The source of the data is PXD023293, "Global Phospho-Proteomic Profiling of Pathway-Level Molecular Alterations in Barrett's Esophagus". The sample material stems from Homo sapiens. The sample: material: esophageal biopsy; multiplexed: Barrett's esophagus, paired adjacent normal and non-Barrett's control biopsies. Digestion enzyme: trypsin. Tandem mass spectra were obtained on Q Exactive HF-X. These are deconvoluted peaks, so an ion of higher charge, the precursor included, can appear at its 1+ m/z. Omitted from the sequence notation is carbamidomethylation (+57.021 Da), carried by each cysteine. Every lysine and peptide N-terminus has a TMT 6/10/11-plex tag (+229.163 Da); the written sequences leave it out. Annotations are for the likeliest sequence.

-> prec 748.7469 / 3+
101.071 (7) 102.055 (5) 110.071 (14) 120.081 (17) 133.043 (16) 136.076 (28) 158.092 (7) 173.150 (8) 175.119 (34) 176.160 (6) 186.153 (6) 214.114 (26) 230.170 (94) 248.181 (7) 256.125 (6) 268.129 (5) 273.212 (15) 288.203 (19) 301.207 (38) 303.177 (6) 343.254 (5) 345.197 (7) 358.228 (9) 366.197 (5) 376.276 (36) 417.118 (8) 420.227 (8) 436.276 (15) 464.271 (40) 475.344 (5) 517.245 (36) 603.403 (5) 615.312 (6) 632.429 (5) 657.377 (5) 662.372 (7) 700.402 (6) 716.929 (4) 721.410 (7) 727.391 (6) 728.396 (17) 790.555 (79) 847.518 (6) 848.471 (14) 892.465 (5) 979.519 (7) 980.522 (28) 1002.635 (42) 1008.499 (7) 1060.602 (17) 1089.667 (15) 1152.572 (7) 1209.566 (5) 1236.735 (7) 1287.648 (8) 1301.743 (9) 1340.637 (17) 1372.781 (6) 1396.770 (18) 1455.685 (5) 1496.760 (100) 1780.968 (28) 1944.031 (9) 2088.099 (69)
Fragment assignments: y1 +K = 376.28, y3 +GK = 790.56, y5 +PD = 1002.64, y6 +S = 1089.67, y7 +F = 1236.74, y8 +C = 1396.77, y12 = 1780.97, y13 +Y = 1944.03, b1 +A = 301.21, b2 +Y = 464.27, b4 +PT = 662.37, b6 +SV = 848.47, b7 +C = 1008.50, a1 = 273.21, a2 = 436.28, imm. F = 120.08, imm. C(cam) = 133.04, imm. Y = 136.08, tag ion = 230.17
Call: AYPTSVCFSPDGKK 99%
Chemical formula: C93[13C]12H165N20[15N]3O28S; Precursor error: -1.8 ppm; Backbone bonds with an ion: 9 of 13; Measured neutral mass: 2243.219 Da; Order taken from the database: P3-T4, S5-V6, P10-D11, G12-K13